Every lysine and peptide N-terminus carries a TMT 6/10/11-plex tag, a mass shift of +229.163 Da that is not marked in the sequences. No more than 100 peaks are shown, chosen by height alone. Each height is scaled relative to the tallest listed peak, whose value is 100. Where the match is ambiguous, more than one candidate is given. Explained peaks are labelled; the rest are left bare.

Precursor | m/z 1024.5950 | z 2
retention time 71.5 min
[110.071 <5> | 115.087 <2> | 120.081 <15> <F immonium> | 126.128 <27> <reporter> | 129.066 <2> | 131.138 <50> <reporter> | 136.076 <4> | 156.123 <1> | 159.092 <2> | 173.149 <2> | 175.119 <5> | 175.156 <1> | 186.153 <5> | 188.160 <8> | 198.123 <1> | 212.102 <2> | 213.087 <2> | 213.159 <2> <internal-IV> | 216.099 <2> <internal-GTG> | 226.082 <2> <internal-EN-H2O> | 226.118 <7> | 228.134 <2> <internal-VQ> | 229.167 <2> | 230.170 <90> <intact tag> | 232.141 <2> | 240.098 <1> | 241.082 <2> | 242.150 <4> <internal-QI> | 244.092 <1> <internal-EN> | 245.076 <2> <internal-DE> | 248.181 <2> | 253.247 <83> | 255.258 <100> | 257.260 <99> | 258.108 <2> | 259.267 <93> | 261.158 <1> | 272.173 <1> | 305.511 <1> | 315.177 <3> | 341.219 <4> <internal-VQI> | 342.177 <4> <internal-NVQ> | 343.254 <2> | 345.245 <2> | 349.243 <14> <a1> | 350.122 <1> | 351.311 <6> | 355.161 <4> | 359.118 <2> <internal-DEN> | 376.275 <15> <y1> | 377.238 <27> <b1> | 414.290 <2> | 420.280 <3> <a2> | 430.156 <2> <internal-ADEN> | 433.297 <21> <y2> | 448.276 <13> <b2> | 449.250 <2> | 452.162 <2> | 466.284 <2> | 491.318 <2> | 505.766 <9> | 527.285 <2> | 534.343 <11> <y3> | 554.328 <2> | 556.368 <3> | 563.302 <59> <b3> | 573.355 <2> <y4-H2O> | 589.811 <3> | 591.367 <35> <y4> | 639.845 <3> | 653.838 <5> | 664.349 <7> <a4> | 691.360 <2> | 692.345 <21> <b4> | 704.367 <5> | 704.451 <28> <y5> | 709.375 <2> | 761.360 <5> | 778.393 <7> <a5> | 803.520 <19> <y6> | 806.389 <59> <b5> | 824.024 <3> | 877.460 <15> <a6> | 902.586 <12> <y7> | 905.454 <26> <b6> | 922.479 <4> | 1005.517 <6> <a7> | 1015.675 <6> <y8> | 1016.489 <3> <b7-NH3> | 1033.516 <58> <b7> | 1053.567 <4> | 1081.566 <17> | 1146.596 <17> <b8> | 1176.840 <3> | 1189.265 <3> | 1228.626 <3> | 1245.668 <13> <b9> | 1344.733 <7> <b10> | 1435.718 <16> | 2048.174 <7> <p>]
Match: FADENVQIVVLGTGK
Conf.: 0.99
Chemical formula: C87[13C]8H156N20[15N]2O27
Monoisotopic mass: 2047.1719 Da
Mass error: +1.7 ppm
Share of listed intensity explained: 56%
Bond coverage: 14 of 14
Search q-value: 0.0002
Precursor neutral mass: 2047.175 Da
Order not shown by the fragments: none

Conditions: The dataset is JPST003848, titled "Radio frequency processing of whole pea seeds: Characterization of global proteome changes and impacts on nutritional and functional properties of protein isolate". Sampled organism(s): Lathyrus oleraceus subsp. oleraceus. Conditions of this sample: material: seed protein isolate. The sample was digested using trypsin. The spectra were recorded on Q Exactive.